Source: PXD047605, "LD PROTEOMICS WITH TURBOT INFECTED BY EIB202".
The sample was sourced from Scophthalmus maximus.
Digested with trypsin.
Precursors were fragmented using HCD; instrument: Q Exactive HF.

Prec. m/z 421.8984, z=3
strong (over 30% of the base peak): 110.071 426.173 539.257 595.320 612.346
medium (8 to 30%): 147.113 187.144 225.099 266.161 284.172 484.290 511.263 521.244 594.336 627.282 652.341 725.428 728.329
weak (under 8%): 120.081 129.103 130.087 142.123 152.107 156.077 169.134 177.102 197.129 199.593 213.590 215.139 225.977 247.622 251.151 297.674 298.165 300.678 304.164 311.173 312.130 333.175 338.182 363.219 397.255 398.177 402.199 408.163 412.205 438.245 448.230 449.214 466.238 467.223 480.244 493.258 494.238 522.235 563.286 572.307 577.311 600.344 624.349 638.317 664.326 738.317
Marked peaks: y1 +K = 147.11, y2 +H = 284.17, y3 +L = 397.26, y4 +S = 484.29, y5 +Q = 612.35, y6 +I = 725.43, y6^2+ = 363.22, b2 +HS = 225.10, b3 +S = 312.13, b4 +N = 426.17, b4^2+ = 213.59, b5 +L = 539.26, b6 +I = 652.34, y1-H2O = 129.10, y1-NH3 = 130.09, y2-H2O = 266.16, y5-H2O = 594.34, y5-NH3 = 595.32, y5-H2O^2+ = 297.67, y5-NH3^2+ = 298.17, b4-H2O = 408.16, b5-H2O = 521.24, b5-NH3 = 522.24, a4 = 398.18, a5 = 511.26, a6 = 624.35, int. LH = 251.15, int. SLH = 338.18, int. SSNL = 402.20, int. QSLH = 466.24, immonium H = 110.07
Candidate: HSSNLIQSLHK
Estimated confidence: 99%
Chemical formula: C54H90N18O17
Theoretical neutral mass: 1262.6731 Da
Precursor error: +0.2 ppm
Intensity explained: 78%
Backbone bonds with an ion: 9 of 10
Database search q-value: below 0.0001